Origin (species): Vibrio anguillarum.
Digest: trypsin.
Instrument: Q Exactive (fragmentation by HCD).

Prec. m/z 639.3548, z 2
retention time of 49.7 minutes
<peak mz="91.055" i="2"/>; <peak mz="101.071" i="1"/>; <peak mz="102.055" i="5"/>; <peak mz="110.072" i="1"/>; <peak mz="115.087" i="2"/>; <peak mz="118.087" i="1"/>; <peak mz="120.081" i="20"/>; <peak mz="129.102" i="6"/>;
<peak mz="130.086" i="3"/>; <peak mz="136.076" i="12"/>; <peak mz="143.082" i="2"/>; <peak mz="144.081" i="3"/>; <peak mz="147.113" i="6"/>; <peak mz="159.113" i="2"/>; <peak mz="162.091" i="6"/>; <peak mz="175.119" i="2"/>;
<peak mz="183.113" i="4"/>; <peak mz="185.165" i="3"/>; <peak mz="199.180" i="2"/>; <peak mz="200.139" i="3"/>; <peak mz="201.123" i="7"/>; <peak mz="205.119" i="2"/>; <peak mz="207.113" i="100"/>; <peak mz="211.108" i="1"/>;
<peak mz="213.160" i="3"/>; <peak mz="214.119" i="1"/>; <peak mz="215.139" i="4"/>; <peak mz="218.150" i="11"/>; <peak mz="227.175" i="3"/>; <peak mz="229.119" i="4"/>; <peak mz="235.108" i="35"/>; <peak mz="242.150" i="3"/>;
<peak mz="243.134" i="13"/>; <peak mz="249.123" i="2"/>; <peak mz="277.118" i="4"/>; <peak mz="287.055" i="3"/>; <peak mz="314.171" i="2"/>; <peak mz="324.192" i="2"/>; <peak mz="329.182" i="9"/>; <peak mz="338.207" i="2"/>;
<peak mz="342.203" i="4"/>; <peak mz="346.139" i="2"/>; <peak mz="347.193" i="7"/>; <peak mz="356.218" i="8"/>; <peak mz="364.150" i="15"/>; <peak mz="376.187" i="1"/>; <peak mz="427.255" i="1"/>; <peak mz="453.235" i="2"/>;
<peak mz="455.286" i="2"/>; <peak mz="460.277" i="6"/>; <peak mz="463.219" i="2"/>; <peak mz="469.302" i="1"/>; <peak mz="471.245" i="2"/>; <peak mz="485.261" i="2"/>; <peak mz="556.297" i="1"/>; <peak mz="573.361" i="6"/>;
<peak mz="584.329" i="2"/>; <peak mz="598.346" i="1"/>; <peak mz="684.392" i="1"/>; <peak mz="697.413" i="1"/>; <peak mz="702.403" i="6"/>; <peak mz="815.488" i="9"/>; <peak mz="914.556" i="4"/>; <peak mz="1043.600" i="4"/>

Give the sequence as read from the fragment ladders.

For precursor m/z 639.3548 and charge 2+: neutral mass 1276.695 Da.

Starting from water plus a proton (19.018), the y series reads from the C-terminus:
y1 147.113: +128.095 = K
y2 218.150: +71.037 = A
y3 347.193: +129.043 = E
y4 460.277: +113.084 = L/I
y5 573.361: +113.084 = L/I
y6 702.403: +129.042 = E
y7 815.488: +113.085 = L/I
y8 914.556: +99.068 = V
y9 1043.600: +129.044 = E
Mass difference, last y ion to MH+: 234.10 = a gap that could be A + Y, or F + S, or H + P

b ions in order from the N-terminus, measured from a proton (1.007):
b2 235.108: +234.101 = a gap that could be A + Y, or F + S, or H + P
b3 364.150: +129.042 = E
b4 463.219: +99.069 = V

These steps get as far as (234.101 Da)EVLELLEAK, leaving the gaps open. L stands for leucine or isoleucine, which have the same mass.

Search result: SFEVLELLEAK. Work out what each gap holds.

234.101 Da is SF, whose residues add up to 234.100.
Peptide mass: 1276.691 Da (calculated).

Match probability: 99%
Peak labels:
immonium E 102.055
immonium F 120.081
y1-H2O 129.102
y1-NH3 130.086
y1 147.113
internal VL-CO 185.165
internal LL-CO 199.180
y2-H2O 200.139
y2-NH3 201.123
a2 207.113
internal EV-H2O 211.108
internal VL 213.160
internal LE-CO 215.139
y2 218.150
internal LL 227.175
internal EV 229.119
b2 235.108
internal LE 243.134
internal FE-CO 249.123
internal FE 277.118
internal LEA 314.171
internal EVL-H2O 324.192
y3-H2O 329.182
internal LEL-H2O 338.207
internal EVL 342.203
b3-H2O 346.139
y3 347.193
internal LEL 356.218
b3 364.150
internal FEV 376.187
internal LLEA 427.255
internal VLEL 455.286
y4 460.277
b4 463.219
internal LELL 469.302
internal EVLE 471.245
internal ELLE 485.261
y5 573.361
y6-H2O 684.392
y6 702.403
y7 815.488
y8 914.556
y9 1043.600